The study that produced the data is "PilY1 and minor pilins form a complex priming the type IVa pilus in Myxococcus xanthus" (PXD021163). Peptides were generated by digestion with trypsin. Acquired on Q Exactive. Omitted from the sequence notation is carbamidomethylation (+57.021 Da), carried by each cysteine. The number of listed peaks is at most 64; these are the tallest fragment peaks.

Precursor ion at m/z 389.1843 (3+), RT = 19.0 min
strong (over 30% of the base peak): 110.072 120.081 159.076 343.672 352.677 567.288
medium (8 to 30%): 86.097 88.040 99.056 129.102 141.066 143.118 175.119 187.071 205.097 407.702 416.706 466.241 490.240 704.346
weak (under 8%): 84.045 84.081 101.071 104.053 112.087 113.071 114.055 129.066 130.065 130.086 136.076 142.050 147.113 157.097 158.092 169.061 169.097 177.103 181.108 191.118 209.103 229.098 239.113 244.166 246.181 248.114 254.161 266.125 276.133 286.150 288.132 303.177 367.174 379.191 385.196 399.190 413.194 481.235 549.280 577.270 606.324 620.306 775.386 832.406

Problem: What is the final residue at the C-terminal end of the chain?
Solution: Arginine [R].

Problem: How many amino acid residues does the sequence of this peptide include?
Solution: 10 amino acid residues.

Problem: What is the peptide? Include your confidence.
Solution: DAFGAHTYQR (confidence 0.99)

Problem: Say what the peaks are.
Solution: 84.045 imm(Q-NH3); 88.040 a(1); 101.071 imm(Q); 110.072 imm(H); 112.087 imm(R-NH3); 120.081 imm(F); 129.066 internal GA; 136.076 imm(Y); 158.092 y(1)-NH3; 159.076 a(2); 169.061 b(2)-H2O; 175.119 y(1); 177.103 internal FG-CO; 181.108 internal AH-CO; 187.071 b(2); 205.097 internal FG; 209.103 internal AH; 239.113 internal HT; 266.125 internal GAH; 276.133 internal AFG; 286.150 y(2)-NH3; 303.177 y(2); 343.672 y(5)-H2O^2+; 352.677 y(5)^2+; 367.174 internal GAHT; 379.191 y(6)-H2O^2+; 407.702 y(7)-H2O^2+; 413.194 internal FGAH; 416.706 y(7)^2+; 466.241 y(3); 481.235 y(8)-H2O^2+; 490.240 y(8)^2+; 549.280 y(4)-H2O; 567.288 y(4); 704.346 y(5); 775.386 y(6); 832.406 y(7)

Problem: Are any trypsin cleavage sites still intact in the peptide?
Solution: None present.